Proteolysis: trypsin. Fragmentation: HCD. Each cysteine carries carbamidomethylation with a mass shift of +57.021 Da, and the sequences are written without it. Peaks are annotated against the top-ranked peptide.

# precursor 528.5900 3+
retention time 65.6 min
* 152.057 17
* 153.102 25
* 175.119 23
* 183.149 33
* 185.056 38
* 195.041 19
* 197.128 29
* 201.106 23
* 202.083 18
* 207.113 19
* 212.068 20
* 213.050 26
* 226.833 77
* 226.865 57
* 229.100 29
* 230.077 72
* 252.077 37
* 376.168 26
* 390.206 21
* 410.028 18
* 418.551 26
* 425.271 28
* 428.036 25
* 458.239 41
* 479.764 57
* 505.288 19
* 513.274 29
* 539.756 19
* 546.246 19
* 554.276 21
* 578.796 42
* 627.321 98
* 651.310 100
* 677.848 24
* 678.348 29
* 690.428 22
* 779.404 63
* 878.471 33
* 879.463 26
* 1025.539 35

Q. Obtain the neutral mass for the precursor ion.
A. 1582.748 Da. Working: subtract the proton mass 1.00728 from the m/z, then multiply by 3.

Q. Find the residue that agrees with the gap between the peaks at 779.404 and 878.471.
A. The residue mass of valine (V) is 99.068, which matches the gap of 99.067.

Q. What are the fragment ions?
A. 651.310 [y6+]; 779.404 [y7+ +K]; 390.206 [y7++]; 878.471 [y8+ +V]; 1025.539 [y9+ +F]; 513.274 [y9++]; 578.796 [y10++ +M]; 627.321 [y11++ +P]; 418.551 [y11+++]; 677.848 [y12++ +T]; 230.077 [b2+ +DN]; 212.068 [b2-H2O+]; 213.050 [b2-NH3+]; 202.083 [a2+]; 201.106 [int. PM-CO]; 229.100 [int. PM]; 376.168 [int. PMF]; 678.348 [y12++ isotope]

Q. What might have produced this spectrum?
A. DNTPMFVKGANFDK (secure)